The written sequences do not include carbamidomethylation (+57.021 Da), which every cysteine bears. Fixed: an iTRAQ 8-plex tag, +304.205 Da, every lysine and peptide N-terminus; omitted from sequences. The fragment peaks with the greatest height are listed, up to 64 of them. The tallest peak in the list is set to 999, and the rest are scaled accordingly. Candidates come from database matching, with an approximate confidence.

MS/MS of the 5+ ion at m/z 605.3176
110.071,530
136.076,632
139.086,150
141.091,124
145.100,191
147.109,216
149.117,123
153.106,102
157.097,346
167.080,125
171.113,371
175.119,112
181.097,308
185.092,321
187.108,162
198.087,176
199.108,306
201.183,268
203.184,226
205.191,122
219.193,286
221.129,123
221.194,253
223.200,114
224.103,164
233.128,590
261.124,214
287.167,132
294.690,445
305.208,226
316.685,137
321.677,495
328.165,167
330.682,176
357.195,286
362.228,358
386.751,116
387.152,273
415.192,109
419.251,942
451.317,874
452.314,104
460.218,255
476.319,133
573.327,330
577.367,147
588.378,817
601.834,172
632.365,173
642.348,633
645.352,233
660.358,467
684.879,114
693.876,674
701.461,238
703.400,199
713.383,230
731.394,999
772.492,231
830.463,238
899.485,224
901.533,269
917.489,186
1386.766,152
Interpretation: GGPGSAVSPYPTFNPSSDVEALHK
Reliability: 0.99
Not ruled out: none
Modified residues: only the fixed ones
Calculated monoisotopic mass: 3021.5657 Da
Backbone bonds with an ion: 15 of 23
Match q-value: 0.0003
Residues the ladder does not order: P3-G4, P9-N14, S17-V19
Fragment annotation: 731.394 [b6] | 419.251 [b2] | 451.317 [y1] | 588.378 [y2] | 693.876 [y10++] | 642.348 [b5-H2O] | 136.076 [Y immonium] | 233.128 [internal PY-CO] | 110.071 [H immonium] | 660.358 [b5] | 294.690 [y2++] | 171.113 [internal AV] | 362.228 [b1] | 157.097 [internal SP-CO] | 573.327 [b4] | 185.092 [internal SP] | 181.097 [internal PT-H2O] | 199.108 [internal PT] | 387.152 [internal PSSD] | 901.533 [y5] | 460.218 [internal PTFN] | 701.461 [y3] | 830.463 [b7] | 645.352 [y9++] | 772.492 [y4] | 713.383 [b6-H2O] | 899.485 [b8-H2O] | 261.124 [internal PY] | 703.400 [a6] | 917.489 [b8] | 632.365 [a5] | 601.834 [y8++] | 187.108 [internal VS] | 1386.766 [y10] | 167.080 [internal SP-H2O] | 386.751 [y4++] | 684.879 [y10-H2O++]

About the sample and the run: Origin (species): Capra hircus. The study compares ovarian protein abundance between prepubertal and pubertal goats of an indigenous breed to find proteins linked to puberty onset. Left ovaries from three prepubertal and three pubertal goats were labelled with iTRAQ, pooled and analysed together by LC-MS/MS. Experimental condition: strain: Anhui white goat; material: ovary; itraq mix: prepubertal and pubertal ovaries. Digest: trypsin. Acquisition instrument: Q Exactive HF.